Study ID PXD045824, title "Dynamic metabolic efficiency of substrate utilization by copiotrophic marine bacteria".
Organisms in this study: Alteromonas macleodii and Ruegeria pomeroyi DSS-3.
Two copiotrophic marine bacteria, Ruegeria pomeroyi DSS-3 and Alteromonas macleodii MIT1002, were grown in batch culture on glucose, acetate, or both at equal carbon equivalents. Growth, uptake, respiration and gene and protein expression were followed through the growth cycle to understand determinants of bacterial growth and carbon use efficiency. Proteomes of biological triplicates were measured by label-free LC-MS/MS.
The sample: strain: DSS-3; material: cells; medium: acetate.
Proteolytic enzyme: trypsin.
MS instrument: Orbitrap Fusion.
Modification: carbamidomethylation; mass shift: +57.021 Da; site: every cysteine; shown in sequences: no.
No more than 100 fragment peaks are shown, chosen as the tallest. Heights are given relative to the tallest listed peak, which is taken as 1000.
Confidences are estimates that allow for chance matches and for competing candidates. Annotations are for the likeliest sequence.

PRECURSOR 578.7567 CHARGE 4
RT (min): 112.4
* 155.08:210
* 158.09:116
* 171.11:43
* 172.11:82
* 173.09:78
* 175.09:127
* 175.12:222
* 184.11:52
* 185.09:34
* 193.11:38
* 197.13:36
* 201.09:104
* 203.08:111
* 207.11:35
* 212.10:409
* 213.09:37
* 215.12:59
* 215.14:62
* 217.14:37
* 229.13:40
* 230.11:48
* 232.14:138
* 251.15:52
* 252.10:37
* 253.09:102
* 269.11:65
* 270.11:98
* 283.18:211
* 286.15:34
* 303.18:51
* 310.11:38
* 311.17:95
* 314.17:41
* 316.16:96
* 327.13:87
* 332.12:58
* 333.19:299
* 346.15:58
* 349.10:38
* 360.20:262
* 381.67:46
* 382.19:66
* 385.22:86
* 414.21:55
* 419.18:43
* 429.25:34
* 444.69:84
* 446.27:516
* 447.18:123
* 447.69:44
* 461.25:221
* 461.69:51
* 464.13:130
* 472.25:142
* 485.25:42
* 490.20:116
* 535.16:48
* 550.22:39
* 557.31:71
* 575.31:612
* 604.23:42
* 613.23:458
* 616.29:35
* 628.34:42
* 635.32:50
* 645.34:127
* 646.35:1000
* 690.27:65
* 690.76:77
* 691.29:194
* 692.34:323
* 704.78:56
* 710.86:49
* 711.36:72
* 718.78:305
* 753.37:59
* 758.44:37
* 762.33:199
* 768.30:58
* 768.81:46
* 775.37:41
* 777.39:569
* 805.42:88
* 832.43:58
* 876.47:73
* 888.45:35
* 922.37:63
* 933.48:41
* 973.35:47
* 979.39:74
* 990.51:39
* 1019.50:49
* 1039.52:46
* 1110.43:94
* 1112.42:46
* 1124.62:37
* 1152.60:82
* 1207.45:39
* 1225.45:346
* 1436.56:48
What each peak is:
y(1) +R 175.12
y(2) +G 232.14
y(3) +T 333.19
y(4) +L 446.27
y(5) +E 575.31
y(6) +A 646.35
y(7) +M 777.39
y(8) +V 876.47
y(9) +G 933.48
y(10) +G 990.51
b(2) +DH 253.09
b(3) +G 310.11
b(4) +H 447.18
b(6) +ML 691.29
b(6)++ 346.15
b(7) +A 762.33
b(7)++ 381.67
b(8) +C 922.37
b(8)++ 461.69
b(9) +G 979.39
b(9)++ 490.20
b(10) +M 1110.43
b(11) +D 1225.45
b(11)++ 613.23
b(13)++ +PG 690.27
b(14) +G 1436.56
b(14)++ 718.78
y(1)-NH3 158.09
y(2)-NH3 215.12
y(3)-NH3 316.16
y(4)-NH3 429.25
y(5)-H2O 557.31
y(6)-H2O 628.34
b(11)-H2O 1207.45
b(11)-H2O++ 604.23
a(4) 419.18
int(PG) 155.08
int(AE-CO) 173.09
int(MA-CO) 175.09
int(DP-CO) 185.09
int(LT-H2O) 197.13
int(AE) 201.09
int(MA) 203.08
int(PGG) 212.10
int(DP) 213.09
int(LT) 215.14
int(HM) 269.11
int(DPG) 270.11
int(PGGV) 311.17
int(AEL) 314.17
int(DPGG) 327.13
int(CGM) 349.10
int(HML) 382.19
int(CGMD) 464.13
b(13)++ isotope 690.76
Candidate sequences:
1. DHGHMLACGMDPGGVMAELTGR (prob. 0.99)
PTMs: only the fixed ones | Elemental formula: C93H150N30O31S4 | Calculated mass: 2310.9966 Da | Precursor error: +0.5 ppm | Share of listed intensity explained: 72% | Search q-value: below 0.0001 | Observed mass: 2310.998 Da
Probable second peptide in the scan: RLDSYGLAYLHMIEGQTGGAR [z=4] - y(3) 303.18, y(4) 360.20, b(3) 385.22, y(5) 461.25, b(4) 472.25, b(6) 692.34, y(8) 775.37, b(7) 805.42, y(9) 888.45, b(9) 1039.52, b(10) 1152.60